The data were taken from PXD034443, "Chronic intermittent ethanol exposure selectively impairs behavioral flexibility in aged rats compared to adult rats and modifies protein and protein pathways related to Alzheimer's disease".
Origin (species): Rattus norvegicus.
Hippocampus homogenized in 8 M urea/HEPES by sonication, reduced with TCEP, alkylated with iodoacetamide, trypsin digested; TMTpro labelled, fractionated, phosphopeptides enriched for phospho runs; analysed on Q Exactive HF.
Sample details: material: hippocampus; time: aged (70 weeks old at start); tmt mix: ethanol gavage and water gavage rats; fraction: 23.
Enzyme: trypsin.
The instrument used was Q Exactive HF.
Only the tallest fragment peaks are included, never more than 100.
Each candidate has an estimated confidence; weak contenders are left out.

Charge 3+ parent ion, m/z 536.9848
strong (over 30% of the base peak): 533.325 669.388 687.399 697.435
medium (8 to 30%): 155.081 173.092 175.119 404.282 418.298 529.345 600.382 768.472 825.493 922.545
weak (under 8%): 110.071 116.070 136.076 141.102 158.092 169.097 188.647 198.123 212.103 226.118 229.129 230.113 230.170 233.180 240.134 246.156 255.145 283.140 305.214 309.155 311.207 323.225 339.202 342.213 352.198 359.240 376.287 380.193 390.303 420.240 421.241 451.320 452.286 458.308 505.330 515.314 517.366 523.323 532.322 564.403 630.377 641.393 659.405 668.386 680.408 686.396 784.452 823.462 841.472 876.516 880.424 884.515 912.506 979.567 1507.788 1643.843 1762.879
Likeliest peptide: (+304.21)-VEPGPGAPAAVLAR
Confidence: 0.99
PTMs: a TMTpro tag on the N-terminus; Chemical formula: C66[13C]7H122N18[15N]2O20; Theoretical neutral mass: 1607.9320 Da; Precursor error: +0.4 ppm; Intensity explained: 84%; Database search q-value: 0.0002; Source protein: MAP7 domain-containing protein 1 (Map7d1, A0A8I5ZM56); Protein's organism: Rattus norvegicus; Neutral mass: 1607.933 Da; Stretches of unproven order: none
Labelled peaks:
y7: 697.435
b2: 533.325
b4: 687.399
b4-H2O: 669.388
y6: 600.382
b1: 404.282
y9: 825.493
y5: 529.345
internal-PG: 155.081
y10: 922.545
y1: 175.119
y8: 768.472
internal-AP: 169.097
b6: 841.472
internal-APA: 240.134
internal-AP-CO: 141.102
internal-PGA: 226.118
y11: 979.567
internal-PGPG: 309.155
internal-PAAV: 339.202
y4: 458.308
intact tag: 305.214
a1: 376.287
y3: 359.240
b7: 912.506
a2: 505.330
a7: 884.515
b2-H2O: 515.314
b6-H2O: 823.462
b3: 630.377
y7-NH3: 680.408
a4: 659.405
b5: 784.452
internal-PAAVL: 452.286
internal-GPG: 212.103
y3-NH3: 342.213
y2: 246.156
internal-PGPGA: 380.193
y2-NH3: 229.129
y1-NH3: 158.092
internal-PAAVLA: 523.323
internal-GPGA: 283.140